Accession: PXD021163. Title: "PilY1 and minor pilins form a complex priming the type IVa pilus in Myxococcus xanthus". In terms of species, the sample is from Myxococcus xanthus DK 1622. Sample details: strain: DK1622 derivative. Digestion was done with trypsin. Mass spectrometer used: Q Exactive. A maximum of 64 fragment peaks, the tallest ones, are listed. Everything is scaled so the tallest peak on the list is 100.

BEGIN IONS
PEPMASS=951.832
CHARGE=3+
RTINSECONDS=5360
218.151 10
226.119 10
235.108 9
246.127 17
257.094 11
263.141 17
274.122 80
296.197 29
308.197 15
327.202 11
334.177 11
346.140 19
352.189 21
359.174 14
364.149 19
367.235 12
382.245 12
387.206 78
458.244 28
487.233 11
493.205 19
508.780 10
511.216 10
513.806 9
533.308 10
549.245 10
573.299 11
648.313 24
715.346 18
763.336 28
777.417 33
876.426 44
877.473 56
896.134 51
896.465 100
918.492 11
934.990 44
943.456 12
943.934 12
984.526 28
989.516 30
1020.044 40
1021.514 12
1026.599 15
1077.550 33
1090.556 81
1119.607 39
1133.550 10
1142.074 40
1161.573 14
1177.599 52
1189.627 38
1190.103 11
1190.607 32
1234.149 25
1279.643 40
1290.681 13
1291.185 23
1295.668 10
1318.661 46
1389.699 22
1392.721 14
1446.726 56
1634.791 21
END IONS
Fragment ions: 573.299 [y5], 1026.599 [y9], 513.806 [y9²⁺], 777.417 [y14²⁺], 877.473 [y16²⁺ +TV], 934.990 [y17²⁺ +D], 984.526 [y18²⁺ +V], 1020.044 [y19²⁺ +A], 1077.550 [y20²⁺ +D], 1142.074 [y21²⁺ +E], 1177.599 [y22²⁺ +A], 1234.149 [y23²⁺ +L], 1290.681 [y24²⁺ +L], 274.122 [b2 +LC(cam)], 387.206 [b3 +L], 1189.627 [b22²⁺], 1133.550 [y21-NH3²⁺], 1295.668 [b24-H2O²⁺], 246.127 [a2], 296.197 [internal VPV], 458.244 [internal C(cam)LLA], 1291.185 [y24²⁺ 13C]
Potential peptides: {"LC(cam)LLAEDAVDTVPVSEDLALRPETAR": "high, 99%"}
Elemental formula: C122H205N33O43S; Bonds covered: 13 of 25; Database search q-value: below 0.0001; Source protein: FliB family protein (MXAN_6603, Q1CY01); Position in protein: 130-155; Organism: Myxococcus xanthus; Residues the ladder does not order: L1-C2, T11-V12, P13-D17, L18-R21, E23-R26
Likely also present: DFTFIC(cam)PTEIAEFGKK, charge 2, m/z 951.97; its peaks: 364.149 [b3], 511.216 [b4], 1119.607 [y10], 1279.643 [y11], 1392.721 [y12]